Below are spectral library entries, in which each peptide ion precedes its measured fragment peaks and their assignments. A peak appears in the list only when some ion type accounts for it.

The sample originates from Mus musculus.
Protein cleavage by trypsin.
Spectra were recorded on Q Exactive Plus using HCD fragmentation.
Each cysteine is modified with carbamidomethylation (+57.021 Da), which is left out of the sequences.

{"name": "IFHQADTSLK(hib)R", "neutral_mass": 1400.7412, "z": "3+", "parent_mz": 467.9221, "Mz": [110.072, 120.081, 175.119, 233.166, 257.138, 266.125, 285.135, 371.242, 372.225, 389.252, 398.220, 413.195, 452.190, 502.336, 526.280, 571.358, 589.369, 597.316, 690.417, 712.344, 805.443, 858.472, 876.483, 986.528, 1004.543], "intensity": [624, 276, 591, 124, 175, 312, 751, 141, 270, 836, 320, 309, 243, 849, 154, 80, 999, 78, 420, 193, 161, 110, 203, 129, 245], "assignment": ["imm(H)", "imm(F)", "y1", "a2", "internal FH-CO", "internal HQ", "internal FH", "y2-H2O", "y2-NH3", "y2", "b3", "internal FHQ", "internal HQAD", "y3", "b4", "y4-H2O", "y4", "b5", "y5", "b6", "y6", "y7-H2O", "y7", "y8-H2O", "y8"]}
Assignment confidence: 90%

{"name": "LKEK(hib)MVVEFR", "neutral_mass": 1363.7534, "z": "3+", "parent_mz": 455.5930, "Mz": [104.053, 120.081, 158.093, 175.120, 201.124, 229.119, 242.187, 293.186, 305.161, 322.188, 326.172, 344.183, 371.229, 433.222, 434.207, 451.231, 457.211, 472.278, 475.223, 550.300, 585.365, 603.319, 649.370, 716.407, 780.411, 815.479], "intensity": [197, 297, 244, 467, 116, 99, 127, 108, 230, 956, 260, 157, 131, 109, 79, 637, 75, 82, 137, 999, 284, 70, 439, 139, 99, 86], "assignment": ["imm(M)", "imm(F)", "y1-NH3", "y1", "internal VE-CO", "internal VE", "b2", "b4++", "y2-NH3", "y2", "internal EK(hib)-H2O", "internal EK(hib)", "b3", "y3-H2O", "y3-NH3", "y3", "internal EK(hib)M-H2O", "internal KEK(hib)", "internal EK(hib)M", "y4", "b4", "internal KEK(hib)M", "y5", "b5", "y6", "b6"]}
Assignment confidence: 90%